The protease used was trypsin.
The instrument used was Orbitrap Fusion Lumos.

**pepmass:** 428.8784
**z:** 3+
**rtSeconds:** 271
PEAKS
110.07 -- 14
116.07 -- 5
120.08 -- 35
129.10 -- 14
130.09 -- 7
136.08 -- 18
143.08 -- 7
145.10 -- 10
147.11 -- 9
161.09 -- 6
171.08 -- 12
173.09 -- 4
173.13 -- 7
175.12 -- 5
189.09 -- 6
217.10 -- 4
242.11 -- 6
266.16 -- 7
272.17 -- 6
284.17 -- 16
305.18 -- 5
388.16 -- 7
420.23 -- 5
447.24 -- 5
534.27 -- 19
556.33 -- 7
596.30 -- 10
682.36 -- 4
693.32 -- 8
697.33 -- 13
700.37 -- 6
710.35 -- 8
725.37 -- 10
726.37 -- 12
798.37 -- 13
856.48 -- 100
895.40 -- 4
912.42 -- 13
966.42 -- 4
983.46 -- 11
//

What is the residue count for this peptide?
A total of 11 residues.

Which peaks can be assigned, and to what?
* 534.27 = y4
* 136.08 = imm(Y)
* 284.17 = y2
* 110.07 = imm(H)
* 129.10 = y1-H2O
* 912.42 = y7
* 697.33 = y5
* 798.37 = y6
* 983.46 = y8
* 147.11 = y1
* 173.13 = a2
* 266.16 = y2-H2O
* 130.09 = y1-NH3
* 388.16 = internal-SYH
* 447.24 = y3
* 895.40 = y7-NH3
* 966.42 = y8-NH3

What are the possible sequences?
LSTANTYSYHK
Conf.: firm, 99%
Not ruled out: nothing close

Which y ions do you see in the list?
y1, y2, y3, y4, y5, y6, y7 and y8.

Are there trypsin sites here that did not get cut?
No, none.

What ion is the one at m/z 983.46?
m/z 983.46: y8, the last 8 residues (ANTYSYHK), charge 1+.